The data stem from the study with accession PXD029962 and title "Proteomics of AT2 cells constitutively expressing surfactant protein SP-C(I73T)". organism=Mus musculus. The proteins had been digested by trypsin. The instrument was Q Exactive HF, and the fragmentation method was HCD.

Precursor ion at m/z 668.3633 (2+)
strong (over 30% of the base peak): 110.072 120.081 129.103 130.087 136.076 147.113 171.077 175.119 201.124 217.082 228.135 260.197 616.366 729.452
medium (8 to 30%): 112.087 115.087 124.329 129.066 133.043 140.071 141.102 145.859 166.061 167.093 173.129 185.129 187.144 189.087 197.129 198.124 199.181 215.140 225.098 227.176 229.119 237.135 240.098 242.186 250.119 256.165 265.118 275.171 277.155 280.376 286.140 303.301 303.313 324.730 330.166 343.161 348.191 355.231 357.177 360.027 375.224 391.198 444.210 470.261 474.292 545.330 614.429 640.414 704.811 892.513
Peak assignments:
- 147.11: y1 +K
- 260.20: y2 +L
- 375.22: y3 +D
- 474.29: y4 +V
- 545.33: y5 +A
- 616.37: y6 +A
- 729.45: y7 +I
- 892.51: y8 +Y
- 217.08: b2 +TD
- 330.17: b3 +L
- 444.21: b4 +N
- 129.10: y1-H2O
- 130.09: y1-NH3
- 242.19: y2-H2O
- 189.09: a2
- 256.17: IAA internal
- 286.14: AVD internal
- 343.16: DLN internal
- 348.19: YIA internal
- 355.23: IAAV internal
- 357.18: AAVD internal
- 391.20: LNY internal
- 136.08: imm Y
Peptide matches:
#1 TDLNYIAAVDLK 0.99
Theoretical neutral mass: 1334.7082 Da; Mass error: +2.9 ppm; Matched intensity: 51%; Protein match: Dynein axonemal heavy chain 5 (Dnah5, Q8VHE6); Protein positions: 4590-4601; Taxon: Mus musculus; Residues the ladder does not order: T1-D2